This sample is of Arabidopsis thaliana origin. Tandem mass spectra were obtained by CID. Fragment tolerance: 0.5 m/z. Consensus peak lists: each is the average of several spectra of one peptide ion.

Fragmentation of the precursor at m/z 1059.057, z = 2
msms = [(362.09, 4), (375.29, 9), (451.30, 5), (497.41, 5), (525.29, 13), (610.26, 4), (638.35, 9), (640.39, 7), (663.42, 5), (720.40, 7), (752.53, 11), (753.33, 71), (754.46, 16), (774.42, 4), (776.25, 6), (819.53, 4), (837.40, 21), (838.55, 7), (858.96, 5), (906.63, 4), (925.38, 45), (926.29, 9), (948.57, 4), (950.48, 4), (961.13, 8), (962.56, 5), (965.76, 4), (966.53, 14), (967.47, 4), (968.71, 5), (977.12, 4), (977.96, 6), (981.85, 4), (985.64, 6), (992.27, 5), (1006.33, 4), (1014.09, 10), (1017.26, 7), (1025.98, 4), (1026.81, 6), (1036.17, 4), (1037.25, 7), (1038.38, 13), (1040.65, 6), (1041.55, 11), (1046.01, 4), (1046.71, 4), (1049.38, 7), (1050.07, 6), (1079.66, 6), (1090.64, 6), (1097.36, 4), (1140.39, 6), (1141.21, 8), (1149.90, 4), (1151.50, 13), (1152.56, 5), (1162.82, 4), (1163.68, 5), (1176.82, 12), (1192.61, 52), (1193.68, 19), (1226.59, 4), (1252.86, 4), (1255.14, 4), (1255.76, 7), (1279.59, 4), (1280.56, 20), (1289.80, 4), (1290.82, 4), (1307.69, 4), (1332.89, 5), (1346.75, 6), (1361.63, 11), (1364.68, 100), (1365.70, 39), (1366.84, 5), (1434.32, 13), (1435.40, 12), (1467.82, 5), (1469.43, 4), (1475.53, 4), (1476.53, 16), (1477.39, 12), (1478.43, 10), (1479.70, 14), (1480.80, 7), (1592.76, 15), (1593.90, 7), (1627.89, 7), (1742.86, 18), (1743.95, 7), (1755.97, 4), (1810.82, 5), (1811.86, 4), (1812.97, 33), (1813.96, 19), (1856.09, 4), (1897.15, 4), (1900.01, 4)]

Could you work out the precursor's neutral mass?
By the relation M = (m/z − 1.00728) × 2, M is 2116.099 Da.

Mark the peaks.
375.29 -> y3, 837.40 -> y7, 966.53 -> y8, 1079.66 -> y9, 1192.61 -> y10, 1307.69 -> y11, 1364.68 -> y12, 1479.70 -> y13, 1592.76 -> y14, 1755.97 -> y15, 362.09 -> b1, 525.29 -> b2, 638.35 -> b3, 753.33 -> b4, 925.38 -> b6, 1038.38 -> b7, 1151.50 -> b8, 1280.56 -> b9, 1627.89 -> b12, 1742.86 -> b13, 1346.75 -> y12-H2O, 497.41 -> a2, 610.26 -> a3, 1050.07 -> p-H2O(2+), 754.46 -> b4 13C, 838.55 -> y7 13C, 926.29 -> b6 13C, 967.47 -> y8 13C, 1152.56 -> b8 13C, 1193.68 -> y10 13C, 1365.70 -> y12 13C, 1480.80 -> y13 13C, 1593.90 -> y14 13C, 1743.95 -> b13 13C

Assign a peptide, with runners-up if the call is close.
- [iTRAQ8plex]-GYLDGDLIESFLDLSR 99%

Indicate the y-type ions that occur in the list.
y3, y7, y8, y9, y10, y11, y12, y13, y14 and y15.

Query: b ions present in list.
b1, b2, b3, b4, b6, b7, b8, b9, b12 and b13.